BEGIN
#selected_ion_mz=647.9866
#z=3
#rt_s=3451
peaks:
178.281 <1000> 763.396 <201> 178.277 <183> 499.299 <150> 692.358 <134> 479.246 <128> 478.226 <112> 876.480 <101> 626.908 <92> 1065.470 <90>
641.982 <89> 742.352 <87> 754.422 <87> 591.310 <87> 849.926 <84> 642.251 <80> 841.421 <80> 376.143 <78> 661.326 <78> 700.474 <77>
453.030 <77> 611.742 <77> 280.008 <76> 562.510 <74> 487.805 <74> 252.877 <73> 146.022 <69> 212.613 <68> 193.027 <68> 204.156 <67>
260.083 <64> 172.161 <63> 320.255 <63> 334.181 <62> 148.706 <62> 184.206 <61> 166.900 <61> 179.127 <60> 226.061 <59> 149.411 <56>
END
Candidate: GHTDIAFVSGPMTEPINR
Match probability: 60%
Also possible: other (40%)
Observed mass: 1940.938 Da
Peaks accounted for: 479.246 [y8²⁺], 499.299 [y4], 641.982 [precursor-H2O³⁺], 742.352 [b7], 841.421 [b8]

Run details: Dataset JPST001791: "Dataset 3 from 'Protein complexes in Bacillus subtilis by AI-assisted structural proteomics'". Sampled organism(s): Bacillus subtilis subsp. subtilis str. 168. Experimental condition: strain: 168; material: cells, soluble proteome; treatment: in-cell crosslinking with DSSO; extract: crosslinked peptides enriched by cation exchange and size exclusion chromatography. The digest was prepared with trypsin. Mass spectrometer: Orbitrap Fusion Lumos.